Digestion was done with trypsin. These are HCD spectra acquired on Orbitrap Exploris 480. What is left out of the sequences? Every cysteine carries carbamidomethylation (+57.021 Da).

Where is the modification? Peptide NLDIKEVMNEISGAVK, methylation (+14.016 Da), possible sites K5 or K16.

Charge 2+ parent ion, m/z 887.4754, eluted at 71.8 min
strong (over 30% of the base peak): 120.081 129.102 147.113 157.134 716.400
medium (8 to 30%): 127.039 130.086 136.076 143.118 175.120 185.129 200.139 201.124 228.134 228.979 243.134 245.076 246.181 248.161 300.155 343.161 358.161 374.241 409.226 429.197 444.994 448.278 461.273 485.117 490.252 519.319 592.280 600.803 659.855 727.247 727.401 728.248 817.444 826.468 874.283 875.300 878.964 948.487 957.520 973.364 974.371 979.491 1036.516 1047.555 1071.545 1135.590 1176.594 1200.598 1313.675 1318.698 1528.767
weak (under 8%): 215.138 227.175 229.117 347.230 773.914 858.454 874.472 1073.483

The site is K5, and the peptide is written NLDIK[+14.0157]EVMNEISGAVK. The fragment evidence, y1+ at 147.113, b10++ at 600.803 and b10+ at 1200.598, agrees with K5 but not with K16.

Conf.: 0.90
What each peak is:
y1-H2O+	129.102
y1-NH3+	130.086
y1+	147.113
a2+	200.139
int. IS	201.124
int. EI-CO	215.138
b2+	228.134
int. LD	229.117
int. EI	243.134
y2+	246.181
b3+	343.161
y4+	374.241
y8++	409.226
y5+	461.273
b10-NH3++	592.280
b10++	600.803
y12++	659.855
y13++	716.400
b6+	727.401
y14++	773.914
y8+	817.444
b7+	826.468
precursor-NH3++	878.964
y9+	948.487
b8+	957.520
y10+	1047.555
b9+	1071.545
y11+	1176.594
b10+	1200.598
b11+	1313.675
y12+	1318.698
b14+	1528.767